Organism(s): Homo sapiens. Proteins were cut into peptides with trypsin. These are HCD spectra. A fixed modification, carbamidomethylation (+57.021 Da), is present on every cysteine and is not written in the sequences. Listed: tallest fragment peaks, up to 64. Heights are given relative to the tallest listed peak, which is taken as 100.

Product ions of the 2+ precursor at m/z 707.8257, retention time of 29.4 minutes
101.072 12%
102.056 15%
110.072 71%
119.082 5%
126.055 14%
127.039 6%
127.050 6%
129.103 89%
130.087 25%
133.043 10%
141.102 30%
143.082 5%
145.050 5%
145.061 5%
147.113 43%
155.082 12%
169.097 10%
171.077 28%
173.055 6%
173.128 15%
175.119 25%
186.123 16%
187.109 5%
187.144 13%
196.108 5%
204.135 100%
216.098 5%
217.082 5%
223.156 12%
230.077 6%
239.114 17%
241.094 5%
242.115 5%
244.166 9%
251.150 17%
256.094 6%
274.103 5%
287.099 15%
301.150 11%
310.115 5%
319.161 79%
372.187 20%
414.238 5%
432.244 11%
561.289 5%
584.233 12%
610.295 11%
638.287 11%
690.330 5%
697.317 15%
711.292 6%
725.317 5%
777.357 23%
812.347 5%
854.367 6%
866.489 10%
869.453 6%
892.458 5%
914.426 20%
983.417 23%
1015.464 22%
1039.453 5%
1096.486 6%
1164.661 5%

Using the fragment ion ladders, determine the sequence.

Precursor m/z 707.8257 at 2+ works out to 1413.637 Da neutral mass.

The y series goes from the C-terminus, and its starting value is water plus a proton (19.018):
y1 147.113: +128.095 = K
y2 204.135: +57.022 = G
y3 319.161: +115.026 = a gap consistent with D
y4 432.244: +113.083 = L/I
y5 561.289: +129.045 = E
y6 690.330: +129.041 = E
y7 777.357: +87.027 = S
y8 914.426: +137.069 = H
y9 1015.464: +101.038 = T
Intact peptide (MH+) less the final y ion: 399.18 = an unresolved gap

b-ion series, N-terminus onward, starting at 1.007 (a proton):
b2 173.055: +172.048 = tentatively D + G, order unknown
b3 230.077: +57.022 = G
b4 287.099: +57.022 = G
b(n) 638.287: +351.188 = an unresolved gap
b(n) 725.317: +87.030 = S
b(n) 854.367: +129.050 = E
b(n) 983.417: +129.050 = E
b(n) 1096.486: +113.069 = L/I
Taking water and the last b ion from MH+ leaves 300.15 = an unresolved gap

Joining the ladders at b 287.099 and y 1015.464: 113.09 = L/I

Sequence with mass gaps: <172.048>GGLTHSEEL<115.026>GK. L stands for leucine or isoleucine, which have the same mass.

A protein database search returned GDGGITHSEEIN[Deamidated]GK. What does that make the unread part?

Gap 172.048 -> GD (172.048)
Gap 115.026 -> N[Deamidated] (115.027)
Calculated mass 1413.637 Da; observed 1413.637 Da.

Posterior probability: 99%
Fragment assignments: 147.11 y1 +K; 204.14 y2 +G; 319.16 y3 +N[Deamidated]; 432.24 y4 +I; 561.29 y5 +E; 690.33 y6 +E; 777.36 y7 +S; 914.43 y8 +H; 1015.46 y9 +T; 173.06 b2 +GD; 230.08 b3 +G; 287.10 b4 +G; 638.29 b7 +ITH; 725.32 b8 +S; 854.37 b9 +E; 983.42 b10 +E; 1096.49 b11 +I; 129.10 y1-18; 130.09 y1-17; 186.12 y2-18; 187.11 y2-17; 301.15 y3-18; 145.06 a2; 610.30 a7; 217.08 int(SE); 239.11 int(TH); 102.06 imm. E; 110.07 imm. H